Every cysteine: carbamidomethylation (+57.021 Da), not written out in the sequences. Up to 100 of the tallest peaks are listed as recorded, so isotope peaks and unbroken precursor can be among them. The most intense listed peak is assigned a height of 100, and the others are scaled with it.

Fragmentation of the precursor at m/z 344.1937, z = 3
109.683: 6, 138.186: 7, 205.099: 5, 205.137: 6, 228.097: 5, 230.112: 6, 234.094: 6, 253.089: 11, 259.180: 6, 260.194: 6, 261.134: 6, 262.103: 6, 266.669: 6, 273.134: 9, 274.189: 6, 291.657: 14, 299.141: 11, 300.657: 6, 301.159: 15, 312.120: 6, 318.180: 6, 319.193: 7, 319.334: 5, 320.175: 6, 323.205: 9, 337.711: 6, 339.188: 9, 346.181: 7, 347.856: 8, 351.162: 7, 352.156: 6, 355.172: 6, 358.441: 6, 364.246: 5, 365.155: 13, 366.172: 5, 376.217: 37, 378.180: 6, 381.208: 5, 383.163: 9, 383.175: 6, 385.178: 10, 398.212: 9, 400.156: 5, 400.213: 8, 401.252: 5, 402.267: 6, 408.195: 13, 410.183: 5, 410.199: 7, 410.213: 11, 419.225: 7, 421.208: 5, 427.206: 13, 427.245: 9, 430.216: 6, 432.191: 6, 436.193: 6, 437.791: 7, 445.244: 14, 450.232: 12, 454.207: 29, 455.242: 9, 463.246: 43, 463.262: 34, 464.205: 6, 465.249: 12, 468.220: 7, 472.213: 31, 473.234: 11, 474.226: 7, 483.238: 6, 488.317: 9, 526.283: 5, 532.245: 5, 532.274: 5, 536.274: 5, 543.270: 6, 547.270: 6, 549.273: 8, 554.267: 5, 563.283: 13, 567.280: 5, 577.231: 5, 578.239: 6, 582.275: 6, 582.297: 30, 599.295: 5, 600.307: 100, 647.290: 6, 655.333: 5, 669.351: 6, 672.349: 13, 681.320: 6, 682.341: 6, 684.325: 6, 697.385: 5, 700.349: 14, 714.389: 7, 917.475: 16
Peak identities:
230.112 → internal-GTA
300.657 → y6++
318.180 → b3
319.193 → y3
376.217 → y4
383.163 → internal-HSGT
398.212 → b8-H2O++
445.244 → y5-H2O
450.232 → y9-H2O++
463.246 → y5
582.297 → y6-H2O
600.307 → y6
917.475 → y9
Top candidate: LGFLHSGTAK (confidence 99%)
Monoisotopic mass: 1029.5607 Da; Explained intensity: 30%; From protein: Cellular tumor antigen p53 (TP53, P04637); Protein's organism: Homo sapiens; Stretches of unproven order: G2-F3, T8-K10

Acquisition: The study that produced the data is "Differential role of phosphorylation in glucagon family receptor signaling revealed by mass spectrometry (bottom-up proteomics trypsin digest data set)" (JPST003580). Sampled organism(s): Homo sapiens. Recorded for this sample: strain: FreeStyle 293-F; material: cells; treatment: biotinylated GCGR antagonist; dose: 1 µM; time: 10 min. Protease for the digest: trypsin.